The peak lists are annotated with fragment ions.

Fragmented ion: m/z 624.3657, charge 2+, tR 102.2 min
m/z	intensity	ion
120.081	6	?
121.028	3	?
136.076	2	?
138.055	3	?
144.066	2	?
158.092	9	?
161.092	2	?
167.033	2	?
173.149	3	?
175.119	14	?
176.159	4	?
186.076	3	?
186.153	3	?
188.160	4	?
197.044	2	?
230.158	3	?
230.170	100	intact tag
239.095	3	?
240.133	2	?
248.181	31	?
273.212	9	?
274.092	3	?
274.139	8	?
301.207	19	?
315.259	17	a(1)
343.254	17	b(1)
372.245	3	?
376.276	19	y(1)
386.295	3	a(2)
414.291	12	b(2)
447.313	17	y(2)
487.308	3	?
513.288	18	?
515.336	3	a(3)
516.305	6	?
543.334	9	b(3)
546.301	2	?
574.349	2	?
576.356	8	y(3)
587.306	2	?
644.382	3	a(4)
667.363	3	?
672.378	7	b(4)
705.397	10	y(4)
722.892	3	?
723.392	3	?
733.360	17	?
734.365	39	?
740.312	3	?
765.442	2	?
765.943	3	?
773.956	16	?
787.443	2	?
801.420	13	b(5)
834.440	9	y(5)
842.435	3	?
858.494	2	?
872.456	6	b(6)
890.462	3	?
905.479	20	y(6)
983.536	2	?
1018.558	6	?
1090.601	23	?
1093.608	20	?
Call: [+229.1629]-IAEEEAK[+229.1629]
Confidence in the match: 99%
Formula: C49[13C]8H96N10[15N]2O18; Intensity explained: 45%; Cleavages seen: 6 of 6; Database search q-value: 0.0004

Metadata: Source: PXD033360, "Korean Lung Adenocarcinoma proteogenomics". The sample under study is from Homo sapiens. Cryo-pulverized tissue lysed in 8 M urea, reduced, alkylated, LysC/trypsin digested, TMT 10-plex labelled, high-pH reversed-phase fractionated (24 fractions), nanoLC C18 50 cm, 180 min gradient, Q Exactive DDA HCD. Sample conditions: material: lung tissue; clinical group: never-smoker lung adenocarcinoma without EGFR or ALK alteration; extract: tryptic peptides, high-pH reversed-phase fraction, global proteome; fraction: 20. Digested with trypsin. Spectra were acquired by HCD fragmentation; the instrument was Q Exactive.